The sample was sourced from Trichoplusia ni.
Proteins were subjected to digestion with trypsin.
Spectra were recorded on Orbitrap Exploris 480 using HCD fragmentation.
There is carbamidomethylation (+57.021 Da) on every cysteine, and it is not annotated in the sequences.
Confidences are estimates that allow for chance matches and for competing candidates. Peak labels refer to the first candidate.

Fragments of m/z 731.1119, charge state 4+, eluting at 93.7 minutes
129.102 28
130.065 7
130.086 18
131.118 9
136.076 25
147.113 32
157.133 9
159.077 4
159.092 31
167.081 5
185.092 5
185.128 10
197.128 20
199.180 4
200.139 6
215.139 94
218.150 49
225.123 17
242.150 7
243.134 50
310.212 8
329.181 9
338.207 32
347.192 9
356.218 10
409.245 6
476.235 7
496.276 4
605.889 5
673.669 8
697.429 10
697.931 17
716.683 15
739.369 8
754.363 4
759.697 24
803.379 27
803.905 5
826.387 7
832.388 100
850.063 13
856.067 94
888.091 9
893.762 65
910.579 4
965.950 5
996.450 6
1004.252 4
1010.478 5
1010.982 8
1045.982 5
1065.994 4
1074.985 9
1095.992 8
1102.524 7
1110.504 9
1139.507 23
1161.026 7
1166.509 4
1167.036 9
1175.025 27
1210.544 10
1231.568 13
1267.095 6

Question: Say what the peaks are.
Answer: 129.102 -> y1-H2O, 130.086 -> y1-NH3, 147.113 -> y1, 157.133 -> internal-LA-CO, 159.077 -> internal-AS, 185.128 -> internal-LA, 200.139 -> y2-H2O, 215.139 -> a2, 218.150 -> y2, 225.123 -> b2-H2O, 243.134 -> b2, 329.181 -> y3-H2O, 338.207 -> b3-H2O, 347.192 -> y3, 356.218 -> b3, 409.245 -> b4-H2O, 476.235 -> y4, 496.276 -> b5-H2O, 673.669 -> y17^3, 716.683 -> y18^3, 739.369 -> y13^2, 759.697 -> y19^3, 803.379 -> y20^3, 832.388 -> y21^3, 856.067 -> y22^3, 893.762 -> y23^3

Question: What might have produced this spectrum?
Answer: ELLASMEERQQESANTMRELVEEAK
Est. probability: 0.90

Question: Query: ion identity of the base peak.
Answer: The peak at m/z 832.388 belongs to y21^3, i.e. the last 21 residues (SMEERQQESANTMRELVEEAK), charge 3+.